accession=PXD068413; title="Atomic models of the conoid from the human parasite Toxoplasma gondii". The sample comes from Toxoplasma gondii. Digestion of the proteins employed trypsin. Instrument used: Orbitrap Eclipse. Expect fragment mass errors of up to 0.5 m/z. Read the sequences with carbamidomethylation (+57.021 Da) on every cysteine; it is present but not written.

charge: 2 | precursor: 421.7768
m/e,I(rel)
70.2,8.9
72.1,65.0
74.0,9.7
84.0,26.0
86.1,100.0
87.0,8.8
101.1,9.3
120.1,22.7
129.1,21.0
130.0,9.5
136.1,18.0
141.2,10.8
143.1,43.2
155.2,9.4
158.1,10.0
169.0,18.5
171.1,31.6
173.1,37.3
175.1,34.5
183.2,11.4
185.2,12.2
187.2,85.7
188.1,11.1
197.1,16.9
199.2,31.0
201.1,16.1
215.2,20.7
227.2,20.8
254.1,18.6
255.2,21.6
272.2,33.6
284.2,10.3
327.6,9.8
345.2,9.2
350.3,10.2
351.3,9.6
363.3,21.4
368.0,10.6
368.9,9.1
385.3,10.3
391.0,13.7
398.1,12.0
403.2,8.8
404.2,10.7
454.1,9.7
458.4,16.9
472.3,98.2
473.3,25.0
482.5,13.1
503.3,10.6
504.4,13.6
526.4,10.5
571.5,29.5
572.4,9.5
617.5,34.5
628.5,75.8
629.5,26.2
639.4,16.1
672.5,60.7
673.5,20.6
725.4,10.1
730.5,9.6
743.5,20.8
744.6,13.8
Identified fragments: [(72.1, "V immonium"), (86.1, "L/I immonium"), (158.1, "y_1-NH3"), (175.1, "y_1"), (187.2, "a_2"), (197.1, "b_2-H2O"), (215.2, "b_2"), (254.1, "b_3-H2O"), (272.2, "b_3"), (345.2, "y_3"), (385.3, "b_4"), (458.4, "y_4"), (571.5, "y_5"), (572.4, "y_5 13C"), (628.5, "y_6"), (629.5, "y_6 13C")]
Peptide matches:
1) TLGLIVAR	very strong
PTMs: none
Monoisotopic mass: 841.5385 Da
Share of listed intensity explained: 38%
Bond coverage: 5 of 7
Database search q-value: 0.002
Protein match: U6 snRNA-associated Sm family protein (TGME49_286560, A0A125YNH6)
Species: Toxoplasma gondii